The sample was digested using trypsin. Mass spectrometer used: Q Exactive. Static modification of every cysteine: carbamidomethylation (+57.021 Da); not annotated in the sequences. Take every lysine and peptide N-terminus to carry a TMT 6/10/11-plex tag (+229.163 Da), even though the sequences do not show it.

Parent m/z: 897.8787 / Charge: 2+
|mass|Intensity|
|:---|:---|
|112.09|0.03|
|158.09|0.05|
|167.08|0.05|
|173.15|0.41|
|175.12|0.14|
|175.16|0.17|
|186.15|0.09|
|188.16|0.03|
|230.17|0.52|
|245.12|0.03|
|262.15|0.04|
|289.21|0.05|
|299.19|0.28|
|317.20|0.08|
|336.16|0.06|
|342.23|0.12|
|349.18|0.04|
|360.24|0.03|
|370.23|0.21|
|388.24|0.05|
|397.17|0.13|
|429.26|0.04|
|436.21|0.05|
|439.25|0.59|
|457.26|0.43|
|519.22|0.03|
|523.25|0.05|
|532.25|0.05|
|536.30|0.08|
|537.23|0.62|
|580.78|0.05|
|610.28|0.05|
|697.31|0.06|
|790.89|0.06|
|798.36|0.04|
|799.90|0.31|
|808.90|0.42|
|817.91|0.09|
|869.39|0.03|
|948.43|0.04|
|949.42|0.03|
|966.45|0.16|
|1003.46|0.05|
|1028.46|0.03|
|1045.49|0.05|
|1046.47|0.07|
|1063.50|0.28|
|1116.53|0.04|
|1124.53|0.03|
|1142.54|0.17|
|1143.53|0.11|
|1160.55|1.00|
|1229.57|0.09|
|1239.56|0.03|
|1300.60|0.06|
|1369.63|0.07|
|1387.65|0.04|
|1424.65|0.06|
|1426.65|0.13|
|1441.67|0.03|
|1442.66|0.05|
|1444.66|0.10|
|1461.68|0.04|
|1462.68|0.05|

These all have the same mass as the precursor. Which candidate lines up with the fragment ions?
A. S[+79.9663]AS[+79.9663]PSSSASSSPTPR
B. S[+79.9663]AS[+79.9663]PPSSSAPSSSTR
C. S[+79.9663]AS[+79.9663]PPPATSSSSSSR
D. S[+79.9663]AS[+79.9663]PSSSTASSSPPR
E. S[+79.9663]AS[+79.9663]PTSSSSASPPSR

The peptide is S[+79.9663]AS[+79.9663]PPPATSSSSSSR (C). Matching b and y ions: 6 for A, 7 for B, 15 for C, 6 for D and 7 for E.

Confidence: secure
Annotation: 1160.55 -> y12 | 537.23 -> b3-98 | 230.17 -> whole tag | 1063.50 -> y11 | 370.23 -> b2-98 | 1142.54 -> y12-18 | 966.45 -> y10 | 175.12 -> y1 | 397.17 -> b1 | 1143.53 -> y12-17 | 1229.57 -> y13-98 | 1046.47 -> y11-17 | 1300.60 -> y14-98 | 697.31 -> y7 | 610.28 -> y6 | 523.25 -> y5 | 1045.49 -> y11-18 | 436.21 -> y4 | 580.78 -> y12^2+ | 158.09 -> y1-17 | 532.25 -> y11^2+ | 349.18 -> y3 | 798.36 -> y8 | 262.15 -> y2 | 948.43 -> y10-18 | 869.39 -> y9 | 949.42 -> y10-17 | 112.09 -> Imm-R-17 | 245.12 -> y2-17